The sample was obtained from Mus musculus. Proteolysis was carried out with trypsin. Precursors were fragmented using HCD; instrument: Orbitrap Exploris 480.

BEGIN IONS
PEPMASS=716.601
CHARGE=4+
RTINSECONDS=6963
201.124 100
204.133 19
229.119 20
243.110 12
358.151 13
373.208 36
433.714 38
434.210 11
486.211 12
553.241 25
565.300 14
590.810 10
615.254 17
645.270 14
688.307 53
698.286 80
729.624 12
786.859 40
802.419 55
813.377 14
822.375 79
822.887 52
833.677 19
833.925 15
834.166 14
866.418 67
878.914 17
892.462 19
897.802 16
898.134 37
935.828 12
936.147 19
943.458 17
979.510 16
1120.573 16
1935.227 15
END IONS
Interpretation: DQHDTFFLRDPAEALQLPM(+15.99)GYVQR (good)
PTMs: oxidation on M19
Chemical formula: C127H191N35O39S
Calculated monoisotopic mass: 2862.3759 Da
Matched intensity: 33%
Backbone bonds with an ion: 6 of 23
Measured neutral mass: 2862.375 Da
Order taken from the database: D1-E13, P18-G20, Y21-R24
Fragment annotation: 565.30 y4, 866.42 y7, 433.71 y7++, 979.51 y8, 786.86 b13++, 822.38 b14++, 878.91 b15++, 802.42 y7-CH4SO, 813.38 b14-H2O++